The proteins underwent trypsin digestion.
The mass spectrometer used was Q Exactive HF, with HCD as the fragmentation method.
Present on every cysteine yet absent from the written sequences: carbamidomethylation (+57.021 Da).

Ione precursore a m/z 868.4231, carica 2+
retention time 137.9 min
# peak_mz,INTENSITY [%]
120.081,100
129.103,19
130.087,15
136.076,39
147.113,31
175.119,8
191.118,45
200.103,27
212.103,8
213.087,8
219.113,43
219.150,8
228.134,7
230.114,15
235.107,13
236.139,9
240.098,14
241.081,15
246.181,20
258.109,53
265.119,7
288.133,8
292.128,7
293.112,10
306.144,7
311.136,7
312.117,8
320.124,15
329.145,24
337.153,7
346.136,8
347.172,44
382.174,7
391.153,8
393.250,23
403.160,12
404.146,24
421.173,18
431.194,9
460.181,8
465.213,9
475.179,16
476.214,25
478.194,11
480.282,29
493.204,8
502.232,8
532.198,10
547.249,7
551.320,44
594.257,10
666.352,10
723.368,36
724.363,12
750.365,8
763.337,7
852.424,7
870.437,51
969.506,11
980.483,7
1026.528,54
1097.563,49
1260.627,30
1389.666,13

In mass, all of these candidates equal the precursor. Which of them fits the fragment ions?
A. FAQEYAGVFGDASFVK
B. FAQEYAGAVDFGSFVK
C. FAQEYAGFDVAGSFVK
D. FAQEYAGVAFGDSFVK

Answer: A
Matched fragment ions of the b and y series: 16 for A, 12 for B, 12 for C and 13 for D.

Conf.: 99%
Annotated peaks:
120.081	imm F
1026.528	y10
258.109	QE internal
870.437	y8
1097.563	y11
191.118	a2
347.172	b3
551.320	y5
219.113	b2
136.076	imm Y
723.368	y7
147.113	y1
1260.627	y12
480.282	y4
200.103	AQ internal
476.214	b4
329.145	AQE internal
393.250	y3
246.181	y2
129.103	y1-H2O
421.173	QEY internal
130.087	y1-NH3
320.124	FGD internal
230.114	QE-CO internal
240.098	QE-H2O internal
235.107	YA internal
1389.666	y13
403.160	QEY-H2O internal
969.506	y9
293.112	EY internal
666.352	y6
750.365	y14-H2O^2+
288.133	ASF-H2O internal
228.134	AGV internal
852.424	y8-H2O
306.144	ASF internal
265.119	EY-CO internal
311.136	AQE-H2O internal
292.128	YAG internal